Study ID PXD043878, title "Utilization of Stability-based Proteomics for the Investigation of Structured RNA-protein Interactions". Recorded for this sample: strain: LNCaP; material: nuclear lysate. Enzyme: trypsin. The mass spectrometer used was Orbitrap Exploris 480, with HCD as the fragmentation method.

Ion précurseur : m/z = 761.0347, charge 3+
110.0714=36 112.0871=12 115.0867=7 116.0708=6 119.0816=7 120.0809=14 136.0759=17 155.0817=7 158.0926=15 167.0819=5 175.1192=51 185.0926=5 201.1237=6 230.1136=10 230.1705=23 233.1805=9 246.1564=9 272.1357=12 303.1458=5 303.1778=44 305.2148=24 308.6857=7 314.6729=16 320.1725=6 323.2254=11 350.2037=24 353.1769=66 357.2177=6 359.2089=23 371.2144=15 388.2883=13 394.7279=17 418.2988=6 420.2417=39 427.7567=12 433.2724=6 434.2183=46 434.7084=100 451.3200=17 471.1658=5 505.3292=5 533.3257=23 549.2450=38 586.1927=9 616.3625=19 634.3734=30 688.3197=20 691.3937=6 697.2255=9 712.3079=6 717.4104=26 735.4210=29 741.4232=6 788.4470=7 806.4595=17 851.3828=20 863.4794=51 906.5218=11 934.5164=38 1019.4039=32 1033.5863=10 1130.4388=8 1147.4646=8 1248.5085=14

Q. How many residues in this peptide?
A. Number of residues: 18.

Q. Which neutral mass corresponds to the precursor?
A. 2280.082 Da, found by subtracting 1.00728 from the m/z and multiplying the difference by 3.

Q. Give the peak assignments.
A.
- 112.0871: Imm-R-NH3
- 136.0759: Imm-Y
- 158.0926: y1-NH3
- 175.1192: y1
- 201.1237: internal VT
- 230.1136: internal TQ
- 246.1564: y2
- 272.1357: internal RD
- 303.1778: y3
- 305.2148: cleaved tag
- 320.1725: internal YR
- 353.1769: y6++
- 420.2417: b1
- 434.2183: y4
- 434.7084: y7++
- 471.1658: internal C(triox)YR
- 505.3292: a2
- 533.3257: b2
- 549.2450: y5
- 586.1927: internal C(triox)YRD
- 616.3625: b3-H2O
- 634.3734: b3
- 688.3197: y6-NH3
- 717.4104: b4-H2O
- 735.4210: b4
- 788.4470: b5-H2O
- 806.4595: b5
- 851.3828: y7-NH3
- 863.4794: b6
- 906.5218: a7
- 934.5164: b7
- 1019.4039: y8
- 1033.5863: b8
- 1130.4388: y9-NH3
- 1147.4646: y9
- 1248.5085: y10

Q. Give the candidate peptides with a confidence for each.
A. (tmtpro)-DLTTAGAVTQC(triox)YRDMGAR
ID confidence: 0.90

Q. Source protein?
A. Large ribosomal subunit protein eL20 (RPL18A, Q02543), residues 99 to 116.

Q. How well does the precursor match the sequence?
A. The theoretical value, m/z 761.0339, yields a relative error of +1.0 ppm.

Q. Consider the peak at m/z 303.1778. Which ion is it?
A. You are looking at y3 at m/z 303.1778, which corresponds to the last 3 residues (GAR), charge 1+.

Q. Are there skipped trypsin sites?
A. The number of missed sites is 1: after R13.